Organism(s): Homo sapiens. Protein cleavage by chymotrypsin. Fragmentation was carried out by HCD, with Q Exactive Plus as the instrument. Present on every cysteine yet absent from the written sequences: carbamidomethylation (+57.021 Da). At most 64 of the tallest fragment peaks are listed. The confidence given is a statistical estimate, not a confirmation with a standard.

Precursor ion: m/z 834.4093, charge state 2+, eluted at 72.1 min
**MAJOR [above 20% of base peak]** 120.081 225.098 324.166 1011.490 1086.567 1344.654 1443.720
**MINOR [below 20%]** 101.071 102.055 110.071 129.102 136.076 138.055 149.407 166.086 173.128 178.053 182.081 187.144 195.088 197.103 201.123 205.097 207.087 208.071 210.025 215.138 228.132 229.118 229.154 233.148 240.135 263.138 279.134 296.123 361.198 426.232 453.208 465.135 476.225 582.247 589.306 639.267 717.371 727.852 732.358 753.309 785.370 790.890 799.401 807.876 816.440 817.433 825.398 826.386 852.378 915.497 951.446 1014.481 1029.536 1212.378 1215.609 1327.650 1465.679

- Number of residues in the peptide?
  14 residues in total.

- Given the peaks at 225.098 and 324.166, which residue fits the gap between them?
  The residue mass of valine (V) is 99.068, which matches the gap of 99.068.

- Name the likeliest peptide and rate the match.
  SHVEEGNVVQLDRW [very high, 99%]

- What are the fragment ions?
  101.071 imm Q; 102.055 imm E; 110.071 imm H; 197.103 a2; 201.123 int(VE-CO); 205.097 y1; 207.087 b2-H2O; 225.098 b2; 228.132 int(VQ); 229.118 int(VE); 324.166 b3; 361.198 y2; 453.208 b4; 476.225 y3; 582.247 b5; 589.306 y4; 639.267 b6; 717.371 y5; 732.358 b13 2+; 753.309 b7; 790.890 y13 2+; 799.401 y6-NH3; 816.440 y6; 825.398 prec-H2O 2+; 852.378 b8; 915.497 y7; 951.446 b9; 1029.536 y8; 1086.567 y9; 1215.609 y10; 1327.650 y11-NH3; 1344.654 y11; 1443.720 y12

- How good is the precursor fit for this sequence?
  The m/z should be 834.4104 in theory, so the error is -1.4 ppm.

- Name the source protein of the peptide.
  Diacylglycerol kinase zeta (DGKZ, Q13574), residues 406 to 419.

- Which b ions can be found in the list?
  b2, b3, b4, b5, b6, b7, b8, b9 and b13.